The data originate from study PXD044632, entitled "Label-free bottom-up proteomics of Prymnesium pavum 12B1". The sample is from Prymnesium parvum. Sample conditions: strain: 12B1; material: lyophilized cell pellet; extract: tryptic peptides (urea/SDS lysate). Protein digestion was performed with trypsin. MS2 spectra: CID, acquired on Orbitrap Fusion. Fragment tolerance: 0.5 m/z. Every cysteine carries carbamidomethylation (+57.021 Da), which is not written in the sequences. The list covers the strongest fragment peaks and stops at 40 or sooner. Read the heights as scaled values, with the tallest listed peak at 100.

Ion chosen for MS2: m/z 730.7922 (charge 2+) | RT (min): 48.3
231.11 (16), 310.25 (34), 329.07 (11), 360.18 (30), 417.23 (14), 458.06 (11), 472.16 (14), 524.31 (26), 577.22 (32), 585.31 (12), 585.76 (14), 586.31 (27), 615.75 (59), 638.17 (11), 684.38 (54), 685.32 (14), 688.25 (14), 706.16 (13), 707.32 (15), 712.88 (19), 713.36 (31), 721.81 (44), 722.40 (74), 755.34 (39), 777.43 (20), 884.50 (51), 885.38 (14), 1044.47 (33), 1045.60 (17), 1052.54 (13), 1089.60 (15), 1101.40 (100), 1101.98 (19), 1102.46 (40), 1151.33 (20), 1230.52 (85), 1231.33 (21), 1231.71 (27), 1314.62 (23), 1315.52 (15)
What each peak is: 310.25 is y2 | 524.31 is y4 | 684.38 is y5 | 755.34 is y6 | 884.50 is y7 | 1044.47 is y8 | 1101.40 is y9 | 1230.52 is y10 | 615.75 is y10(2+) | 231.11 is b2 | 360.18 is b3 | 417.23 is b4 | 577.22 is b5 | 706.16 is b6 | 777.43 is b7 | 1151.33 is b10 | 1314.62 is b11 | 688.25 is b6-H2O | 721.81 is precursor-H2O(2+) | 685.32 is y5 M+1 | 885.38 is y7 M+1 | 1045.60 is y8 M+1 | 1231.33 is y10 M+1 | 1315.52 is b11 M+1
Peptide: MVEGCEACDVYK
Confidence: 0.99
Formula: C59H93N15O22S3 | Calculated mass: 1459.5782 Da | Bond coverage: 9 of 11 | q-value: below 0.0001 | Protein match: Coenzyme Q-binding protein COQ10 START domain-containing protein (AB1Y20_002968, A0AB34JAU7) | Residues: 104-115 | Taxon: Prymnesium parvum | Measured neutral mass: 1459.570 Da | Residues whose order the peaks leave open: M1-V2, D9-V10